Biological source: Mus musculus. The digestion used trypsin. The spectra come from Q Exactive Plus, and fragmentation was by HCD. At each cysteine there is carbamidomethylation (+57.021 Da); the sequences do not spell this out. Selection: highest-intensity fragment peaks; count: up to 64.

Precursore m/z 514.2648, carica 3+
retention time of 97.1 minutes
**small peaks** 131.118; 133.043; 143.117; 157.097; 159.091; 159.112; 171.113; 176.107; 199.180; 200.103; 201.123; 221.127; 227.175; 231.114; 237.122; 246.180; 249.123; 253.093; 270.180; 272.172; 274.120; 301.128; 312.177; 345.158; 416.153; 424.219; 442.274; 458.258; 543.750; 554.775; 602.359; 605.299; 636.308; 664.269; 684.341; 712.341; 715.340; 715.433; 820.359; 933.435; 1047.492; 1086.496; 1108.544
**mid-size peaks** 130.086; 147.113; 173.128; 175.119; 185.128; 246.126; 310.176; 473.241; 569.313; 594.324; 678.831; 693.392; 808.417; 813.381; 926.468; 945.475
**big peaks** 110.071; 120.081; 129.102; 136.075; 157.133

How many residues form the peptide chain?
Length: 13 residues.

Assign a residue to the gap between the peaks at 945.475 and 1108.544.
With a residue mass of 163.063, tyrosine (Y) matches the gap of 163.069.

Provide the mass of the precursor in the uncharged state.
The expression (m/z − 1.00728) × 3 evaluates to 1539.773 Da.

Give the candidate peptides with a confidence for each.
AIFTYHDVGLNYK
Assignment confidence: high

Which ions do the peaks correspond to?
- a2+, 157.133
- imm. Y, 136.075
- imm. F, 120.081
- y1-H2O+, 129.102
- imm. H, 110.071
- y8++, 473.241
- b2+, 185.128
- y7+, 808.417
- y1+, 147.113
- y8+, 945.475
- y11++, 678.831
- y1-NH3+, 130.086
- y2+, 310.176
- y5+, 594.324
- y6+, 693.392
- internal FT-CO, 221.127
- internal HD, 253.093
- y9++, 554.775
- y3+, 424.219
- internal GL-CO, 143.117
- internal YH, 301.128
- y10++, 605.299
- internal VG, 157.097
- internal FT-H2O, 231.114
- internal FT, 249.123
- internal GL, 171.113
- internal YHD, 416.153
- y9+, 1108.544
- internal VGL, 270.180